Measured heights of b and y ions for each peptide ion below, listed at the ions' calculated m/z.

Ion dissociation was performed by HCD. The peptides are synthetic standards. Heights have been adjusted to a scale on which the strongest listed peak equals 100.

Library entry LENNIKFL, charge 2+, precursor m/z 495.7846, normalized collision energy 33
132.102 : 28 y1,
243.134 : 82 b2,
279.170 : 58 y2,
357.177 : 7 b3,
407.265 : 100 y3,
430.237 : 6 b7++,
471.220 : 43 b4,
520.349 : 17 y4,
584.304 : 27 b5,
634.392 : 10 y5,
748.435 : 68 y6,
859.467 : 17 b7,
877.478 : 39 y7

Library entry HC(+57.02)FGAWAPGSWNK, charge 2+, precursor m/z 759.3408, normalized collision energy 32
147.113 : 11 y1,
261.156 : 18 y2,
298.097 : 59 b2,
445.165 : 4 b3,
447.235 : 11 y3,
502.187 : 4 b4,
534.267 : 4 y4,
573.224 : 17 b5,
591.289 : 3 y5,
688.341 : 100 y6,
830.340 : 38 b7,
945.458 : 8 y8,
984.414 : 2 b9,
1016.495 : 3 y9,
1071.447 : 4 b10,
1073.516 : 15 y10,
1220.585 : 22 y11,
1380.615 : 12 y12

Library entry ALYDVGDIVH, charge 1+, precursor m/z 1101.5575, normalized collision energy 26
156.077 : 30 y1,
255.145 : 35 y2,
368.229 : 33 y3,
463.219 : 27 b4,
483.256 : 10 y4,
540.278 : 56 y5,
562.287 : 33 b5,
619.309 : 13 b6,
639.346 : 61 y6,
734.336 : 100 b7,
754.373 : 26 y7,
847.420 : 97 b8,
917.436 : 26 y8,
946.488 : 66 b9

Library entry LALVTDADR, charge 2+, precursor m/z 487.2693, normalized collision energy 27
175.119 : 6 y1,
185.128 : 52 b2,
298.213 : 35 b3,
338.667 : 1 y6++,
361.183 : 10 y3,
395.209 : 6 y7++,
397.281 : 5 b4,
476.210 : 12 y4,
577.258 : 100 y5,
676.326 : 63 y6,
789.410 : 58 y7,
860.447 : 19 y8

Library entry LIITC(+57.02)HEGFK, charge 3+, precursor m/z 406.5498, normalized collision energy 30
147.113 : 22 y1,
227.175 : 29 b2,
294.181 : 3 y2,
309.156 : 4 y5++,
351.203 : 16 y3,
389.171 : 23 y6++,
439.695 : 71 y7++,
480.245 : 26 y4,
496.237 : 46 y8++,
552.779 : 6 y9++,
617.304 : 39 y5,
777.335 : 52 y6,
878.383 : 100 y7,
991.467 : 6 y8

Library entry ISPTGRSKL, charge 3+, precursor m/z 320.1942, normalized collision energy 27
132.102 : 4 y1,
201.123 : 16 b2,
260.197 : 2 y2,
331.203 : 10 y6++,
347.229 : 1 y3,
379.730 : 100 y7++,
414.240 : 10 b8++,
423.246 : 29 y8++,
560.352 : 35 y5,
661.399 : 100 y6,
758.452 : 4 y7

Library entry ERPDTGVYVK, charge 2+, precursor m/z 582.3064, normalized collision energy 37
147.113 : 53 y1,
246.181 : 26 y2,
286.151 : 13 b2,
328.654 : 2 b6++,
378.188 : 3 b7++,
409.245 : 11 y3,
498.231 : 23 b4,
517.785 : 4 y9++,
599.278 : 2 b5,
656.300 : 43 b6,
666.382 : 5 y6,
755.368 : 100 b7,
781.409 : 1 y7,
878.462 : 8 y8,
918.432 : 78 b8,
1017.500 : 11 b9

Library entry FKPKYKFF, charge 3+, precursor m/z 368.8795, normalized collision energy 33
166.086 : 100 y1,
276.171 : 14 b2,
313.155 : 13 y2,
332.694 : 6 b5++,
396.742 : 4 b6++,
415.234 : 18 y6++,
441.250 : 16 y3,
479.281 : 11 y7++,
604.313 : 11 y4,
664.382 : 12 b5,
732.408 : 11 y5,
792.477 : 5 b6,
829.461 : 10 y6

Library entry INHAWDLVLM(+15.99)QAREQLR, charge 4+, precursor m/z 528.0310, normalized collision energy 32
175.119 : 4 y1,
288.203 : 3 y2,
311.658 : 1 b5++,
365.193 : 5 b3,
369.172 : 7 b6++,
386.725 : 3 y6++,
387.545 : 6 y9+++,
416.262 : 2 y3,
425.714 : 3 b7++,
436.230 : 7 b4,
450.754 : 8 y7++,
475.248 : 1 b8++,
524.272 : 34 y8++,
545.304 : 1 y4,
580.814 : 100 y9++,
622.310 : 4 b5,
630.348 : 41 y10++,
666.011 : 2 y16+++,
686.890 : 8 y11++,
737.337 : 28 b6,
744.404 : 5 y12++,
837.443 : 2 y13++,
850.421 : 20 b7,
872.962 : 2 y14++,
949.489 : 4 b8

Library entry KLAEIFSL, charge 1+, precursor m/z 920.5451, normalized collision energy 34
132.102 : 2 y1,
219.134 : 16 y2,
242.186 : 20 b2,
313.223 : 34 b3,
366.202 : 18 y3,
442.266 : 77 b4,
479.286 : 3 y4,
555.350 : 100 b5,
608.329 : 2 y5,
679.366 : 2 y6,
702.419 : 51 b6,
789.451 : 22 b7